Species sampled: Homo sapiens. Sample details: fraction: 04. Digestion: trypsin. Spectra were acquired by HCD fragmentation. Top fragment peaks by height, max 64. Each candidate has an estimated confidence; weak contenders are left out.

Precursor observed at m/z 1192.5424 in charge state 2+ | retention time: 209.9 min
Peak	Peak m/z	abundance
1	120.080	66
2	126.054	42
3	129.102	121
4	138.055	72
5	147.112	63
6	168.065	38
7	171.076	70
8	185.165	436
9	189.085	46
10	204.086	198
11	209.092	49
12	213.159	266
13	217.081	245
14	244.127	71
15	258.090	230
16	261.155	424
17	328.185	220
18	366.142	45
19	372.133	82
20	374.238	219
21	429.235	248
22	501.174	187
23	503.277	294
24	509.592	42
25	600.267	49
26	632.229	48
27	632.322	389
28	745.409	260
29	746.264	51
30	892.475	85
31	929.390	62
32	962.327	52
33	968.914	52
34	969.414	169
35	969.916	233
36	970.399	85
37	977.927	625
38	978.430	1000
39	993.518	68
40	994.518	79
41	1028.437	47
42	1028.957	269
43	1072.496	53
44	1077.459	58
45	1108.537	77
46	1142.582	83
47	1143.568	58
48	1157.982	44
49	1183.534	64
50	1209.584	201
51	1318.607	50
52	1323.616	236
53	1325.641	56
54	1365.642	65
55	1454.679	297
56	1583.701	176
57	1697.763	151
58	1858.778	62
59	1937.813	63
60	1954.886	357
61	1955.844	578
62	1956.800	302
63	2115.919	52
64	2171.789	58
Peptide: IVDTPC[+57.0215]NEMNTDTFLEEINK as its M+1 isotope
How sure: probable, 85%
Alternative assignments: IVDTPC[+57.0215]N[+0.9840]EMNTDTFLEEINK, outside chance, 5%
A deamidated peptide is hard to tell from a heavier isotope of the unmodified one.
Modified residues: carbamidomethylation on C6; Intensity explained: 70%; Bond coverage: 16 of 19; Source protein: Probable aminopeptidase NPEPL1 (NPEPL1, Q8NDH3); Residues: 184-203; Organism: Homo sapiens; Order taken from the database: I1-V2, P5-C6, M9-N10
Peak labels (first sequence):
y16++ 13C: 978.430
y16++: 977.927
a2: 185.165
y2: 261.155
y5: 632.322
y12: 1454.679
y4: 503.277
b2: 213.159
y6: 745.409
b4: 429.235
internal DT: 217.081
y16-NH3++ 13C: 969.916
internal PC[+57.0215]: 258.090
b3: 328.185
y3: 374.238
y10: 1209.584
internal PC[+57.0215]NE: 501.174
y13: 1583.701
y16-NH3++: 969.414
y14: 1697.763
y1-H2O: 129.102
y7: 892.475
internal PC[+57.0215]N: 372.133
y8 13C: 994.518
y9: 1108.537
y2-NH3: 244.127
y8: 993.518
imm F: 120.080
prec-NH3++: 1183.534
y16-NH3: 1937.813
y1: 147.112
b8: 929.390
y18-NH3++: 1077.459
y16-H2O++: 968.914
y17++: 1028.437
internal DT-CO: 189.085